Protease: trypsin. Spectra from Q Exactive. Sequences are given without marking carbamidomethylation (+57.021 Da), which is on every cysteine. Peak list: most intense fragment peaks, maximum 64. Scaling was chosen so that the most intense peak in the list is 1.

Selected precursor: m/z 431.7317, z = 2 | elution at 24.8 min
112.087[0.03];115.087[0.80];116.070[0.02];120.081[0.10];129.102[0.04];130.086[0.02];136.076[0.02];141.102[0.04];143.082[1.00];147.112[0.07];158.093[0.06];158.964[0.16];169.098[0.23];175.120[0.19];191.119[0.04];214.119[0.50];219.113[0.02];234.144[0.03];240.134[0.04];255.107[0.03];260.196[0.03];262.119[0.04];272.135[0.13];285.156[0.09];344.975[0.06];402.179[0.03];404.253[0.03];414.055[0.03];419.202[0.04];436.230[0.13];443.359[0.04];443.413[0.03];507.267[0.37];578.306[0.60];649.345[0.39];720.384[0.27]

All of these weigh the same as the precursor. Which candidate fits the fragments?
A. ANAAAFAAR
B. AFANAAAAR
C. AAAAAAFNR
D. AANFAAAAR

C. b and y ions matched to peaks: 1 for A, 2 for B, 9 for C and 3 for D.

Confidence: 99%
Fragment ions: 112.087 -> R-NH3 immonium; 115.087 -> a(2)+; 120.081 -> F immonium; 143.082 -> b(2)+; 158.093 -> y(1)-NH3+; 175.120 -> y(1)+; 191.119 -> int(AF-CO); 214.119 -> b(3)+; 219.113 -> int(AF); 262.119 -> int(FN); 272.135 -> y(2)-NH3+; 285.156 -> b(4)+; 419.202 -> y(3)-NH3+; 436.230 -> y(3)+; 507.267 -> y(4)+; 578.306 -> y(5)+; 649.345 -> y(6)+; 720.384 -> y(7)+